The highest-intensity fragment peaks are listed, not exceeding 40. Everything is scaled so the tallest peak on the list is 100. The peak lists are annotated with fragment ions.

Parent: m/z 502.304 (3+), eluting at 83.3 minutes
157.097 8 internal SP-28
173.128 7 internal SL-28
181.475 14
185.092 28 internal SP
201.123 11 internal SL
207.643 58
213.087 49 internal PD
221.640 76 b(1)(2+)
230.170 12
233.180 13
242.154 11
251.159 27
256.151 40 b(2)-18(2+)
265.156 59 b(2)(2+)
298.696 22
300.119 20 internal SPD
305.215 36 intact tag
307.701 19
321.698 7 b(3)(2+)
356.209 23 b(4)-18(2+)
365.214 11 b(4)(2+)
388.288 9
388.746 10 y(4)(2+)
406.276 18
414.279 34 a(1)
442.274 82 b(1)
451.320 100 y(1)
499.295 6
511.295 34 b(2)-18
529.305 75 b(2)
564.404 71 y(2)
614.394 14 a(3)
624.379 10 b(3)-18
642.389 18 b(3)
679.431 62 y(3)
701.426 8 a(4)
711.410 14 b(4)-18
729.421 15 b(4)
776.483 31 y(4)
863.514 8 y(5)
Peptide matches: {"(tmtpro)-HSLSPDLK(tmtpro)": 0.99}
Mods: a TMTpro tag on the N-terminus and a TMTpro tag on K8
Formula: C55[13C]14H115N13[15N]4O19
Share of listed intensity explained: 82%
Bond coverage: 7 of 7
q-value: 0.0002
From protein: Inactive dipeptidyl peptidase 10 (Dpp10, Q6NXK7)
Organism: Mus musculus
Order not fixed by the main ion series: none

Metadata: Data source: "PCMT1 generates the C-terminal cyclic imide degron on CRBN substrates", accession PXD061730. The study covers Homo sapiens and Mus musculus. The sample was digested using trypsin. Spectra from Orbitrap Eclipse, fragmentation method HCD.